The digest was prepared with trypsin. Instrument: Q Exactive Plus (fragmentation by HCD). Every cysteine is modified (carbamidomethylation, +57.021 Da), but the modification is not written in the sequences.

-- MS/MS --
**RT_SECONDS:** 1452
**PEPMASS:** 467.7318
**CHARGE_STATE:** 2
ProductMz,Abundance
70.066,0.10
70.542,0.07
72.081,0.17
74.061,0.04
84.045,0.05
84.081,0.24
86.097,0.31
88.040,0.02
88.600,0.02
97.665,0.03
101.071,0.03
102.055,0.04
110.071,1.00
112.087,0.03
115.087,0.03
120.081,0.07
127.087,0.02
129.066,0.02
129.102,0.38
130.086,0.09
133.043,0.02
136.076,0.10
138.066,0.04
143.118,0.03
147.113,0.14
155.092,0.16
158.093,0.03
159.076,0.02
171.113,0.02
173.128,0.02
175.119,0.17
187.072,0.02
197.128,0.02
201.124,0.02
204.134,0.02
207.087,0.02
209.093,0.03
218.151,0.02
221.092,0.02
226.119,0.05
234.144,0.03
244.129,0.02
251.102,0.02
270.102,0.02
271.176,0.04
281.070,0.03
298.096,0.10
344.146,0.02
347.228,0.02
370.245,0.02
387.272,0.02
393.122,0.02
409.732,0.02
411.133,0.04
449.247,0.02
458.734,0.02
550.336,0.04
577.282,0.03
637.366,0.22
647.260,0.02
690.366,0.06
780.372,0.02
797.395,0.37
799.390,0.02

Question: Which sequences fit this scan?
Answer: HCSYVLR (0.99)

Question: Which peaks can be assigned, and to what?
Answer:
110.07	H immonium
797.40	y6
86.10	L/I immonium
637.37	y5
72.08	V immonium
175.12	y1
136.08	Y immonium
298.10	b2
271.18	y2-17
550.34	y4
411.13	internal CSY
112.09	R-17 immonium
158.09	y1-17
270.10	a2
133.04	C(cam) immonium
251.10	internal SY
370.25	y3-17
647.26	b5
393.12	internal CSY-18
780.37	y6-17
387.27	y3

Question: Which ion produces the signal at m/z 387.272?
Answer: The ion at m/z 387.272 is y3, corresponding to the last 3 residues (VLR), charge 1+.

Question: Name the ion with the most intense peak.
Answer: It is H immonium at m/z 110.071: the immonium ion of histidine.

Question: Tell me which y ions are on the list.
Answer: y1, y3, y4, y5 and y6.